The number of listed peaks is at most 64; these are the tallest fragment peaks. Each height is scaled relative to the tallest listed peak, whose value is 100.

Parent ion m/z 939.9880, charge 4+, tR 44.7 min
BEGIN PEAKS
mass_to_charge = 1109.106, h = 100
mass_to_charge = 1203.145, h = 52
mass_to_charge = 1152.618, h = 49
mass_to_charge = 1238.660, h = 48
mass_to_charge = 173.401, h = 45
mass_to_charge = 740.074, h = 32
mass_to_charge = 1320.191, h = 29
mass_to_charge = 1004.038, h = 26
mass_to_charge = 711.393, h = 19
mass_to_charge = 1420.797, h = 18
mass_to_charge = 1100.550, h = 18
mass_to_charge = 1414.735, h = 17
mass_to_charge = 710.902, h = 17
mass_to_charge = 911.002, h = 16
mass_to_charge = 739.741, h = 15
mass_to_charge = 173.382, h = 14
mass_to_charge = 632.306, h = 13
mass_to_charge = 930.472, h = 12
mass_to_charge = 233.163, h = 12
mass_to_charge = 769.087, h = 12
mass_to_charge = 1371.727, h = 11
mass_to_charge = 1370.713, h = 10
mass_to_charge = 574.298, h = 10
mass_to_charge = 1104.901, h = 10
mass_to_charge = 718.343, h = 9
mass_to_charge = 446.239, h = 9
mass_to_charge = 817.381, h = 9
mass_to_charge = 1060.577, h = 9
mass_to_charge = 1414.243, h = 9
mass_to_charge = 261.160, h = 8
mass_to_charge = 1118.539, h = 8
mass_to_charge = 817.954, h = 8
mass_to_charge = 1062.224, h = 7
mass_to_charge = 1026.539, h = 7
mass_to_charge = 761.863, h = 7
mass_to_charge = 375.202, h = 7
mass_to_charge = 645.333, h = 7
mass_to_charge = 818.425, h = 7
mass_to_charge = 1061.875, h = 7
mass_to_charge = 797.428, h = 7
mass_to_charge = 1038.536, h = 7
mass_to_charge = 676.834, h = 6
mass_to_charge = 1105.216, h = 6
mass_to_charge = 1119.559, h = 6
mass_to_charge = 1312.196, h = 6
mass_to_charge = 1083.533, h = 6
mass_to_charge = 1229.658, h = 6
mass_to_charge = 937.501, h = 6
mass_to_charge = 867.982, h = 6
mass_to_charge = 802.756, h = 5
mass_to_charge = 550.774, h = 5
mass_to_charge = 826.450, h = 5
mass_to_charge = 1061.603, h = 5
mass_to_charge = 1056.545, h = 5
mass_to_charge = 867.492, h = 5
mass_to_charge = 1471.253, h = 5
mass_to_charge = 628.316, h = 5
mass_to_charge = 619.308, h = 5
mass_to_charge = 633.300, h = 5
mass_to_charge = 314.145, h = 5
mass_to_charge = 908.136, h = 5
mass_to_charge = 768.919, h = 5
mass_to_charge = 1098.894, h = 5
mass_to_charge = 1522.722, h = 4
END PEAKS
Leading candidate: FLNAQAGDLSTYATSPIWSVVDGPWKLKSFTTAGK 99%
Formula: C174H262N42O51
Explained intensity: 69%
From protein: Periplasmic oligopeptide-binding protein (oppA, A0A0D8FXN5)
Species: Ferrimicrobium acidiphilum
Explained peaks: 233.163 a2 | 261.160 b2 | 314.145 internal NAQ | 375.202 b3 | 446.239 b4 | 574.298 b5 | 628.316 b6-NH3 | 645.333 b6 | 710.902 y13^2+ | 739.741 y20^3+ | 740.074 y20^3+ 13C | 817.381 b8 | 817.954 y15^2+ | 867.492 y16^2+ | 911.002 y17^2+ | 930.472 b9 | 1004.038 y18^2+ | 1060.577 y19^2+ | 1061.875 y30^3+ | 1100.550 b11-H2O | 1109.106 y20^2+ | 1118.539 b11 | 1152.618 y21^2+ | 1203.145 y22^2+ | 1229.658 y23-H2O^2+ | 1238.660 y23^2+ | 1320.191 y24^2+ | 1370.713 y25^2+ | 1414.243 y26^2+ | 1414.735 y26^2+ 13C | 1420.797 y13 | 1522.722 b15-H2O

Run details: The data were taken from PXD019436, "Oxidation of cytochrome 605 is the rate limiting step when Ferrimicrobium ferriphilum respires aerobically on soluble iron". The specimen is from Ferrimicrobium acidiphilum DSM 19497. Experimental condition: run type: fraction series; strain: DSM 19497; material: cells; fraction: basic reverse phase fraction 09. Digestion of the proteins employed trypsin. The instrument was Orbitrap Fusion, and the fragmentation method was HCD.